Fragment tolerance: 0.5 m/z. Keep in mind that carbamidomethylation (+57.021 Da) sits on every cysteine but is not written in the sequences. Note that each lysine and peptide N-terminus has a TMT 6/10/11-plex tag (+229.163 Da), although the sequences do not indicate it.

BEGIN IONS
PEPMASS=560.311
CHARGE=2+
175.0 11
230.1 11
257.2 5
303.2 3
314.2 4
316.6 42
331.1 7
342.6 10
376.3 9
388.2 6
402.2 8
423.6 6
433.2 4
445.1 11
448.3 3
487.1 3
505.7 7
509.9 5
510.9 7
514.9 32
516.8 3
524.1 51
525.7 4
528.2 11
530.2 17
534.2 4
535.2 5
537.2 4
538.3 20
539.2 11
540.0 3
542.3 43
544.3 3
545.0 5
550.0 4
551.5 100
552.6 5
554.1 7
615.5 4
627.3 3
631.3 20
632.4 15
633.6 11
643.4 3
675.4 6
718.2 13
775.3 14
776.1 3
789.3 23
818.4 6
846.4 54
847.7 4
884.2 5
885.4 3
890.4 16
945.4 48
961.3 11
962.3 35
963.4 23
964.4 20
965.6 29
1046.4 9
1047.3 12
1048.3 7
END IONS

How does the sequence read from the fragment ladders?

Precursor at m/z 560.311 and 2+, hence neutral mass 1118.607 Da.

y series, C-terminal end first, starting from the mass of water plus a proton (19.018):
y1 175.0: +156.0 = R
y? 402.2: +227.2 = a gap, perhaps A + R, or L/I + N, or Q + V
y? 675.4: +273.2 = a gap, perhaps C(+57.02) + L/I, or S + W
y? 789.3: +113.9 = N
Interval from the last y ion to the full peptide (MH+): 330.3 = T with the terminal +229.16

Series: b; read from: N-terminus; start: a proton (1.007):
b1 331.1: +330.1 = T with the terminal +229.16
b2 445.1: +114.0 = N
b4 718.2: +273.1 = a gap, perhaps C(+57.02) + L/I, or S + W
b5 775.3: +57.1 = G
b6 846.4: +71.1 = A
b7 945.4: +99.0 = V
Step from the last b ion to MH+ less water: 156.2 = R

These singly charged ions give only part of the sequence: TN{273.1}GAVR.

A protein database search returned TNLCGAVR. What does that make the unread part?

273.1 = LC[Carbamidomethyl] (calculated 273.115)
Peptide mass: 1118.607 Da (calculated).

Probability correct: 99%
Peak identities: precursor-H2O 2+ at 551.5 | b6 at 846.4 | b7 at 945.4 | y7 at 789.3 | a3 at 530.2 | b5 at 775.3 | b4 at 718.2 | b2 at 445.1 | y1 at 175.0 | y4 at 402.2 | b1 at 331.1 | a6 at 818.4 | y6 at 675.4 | a1 at 303.2 | b5 isotope at 776.1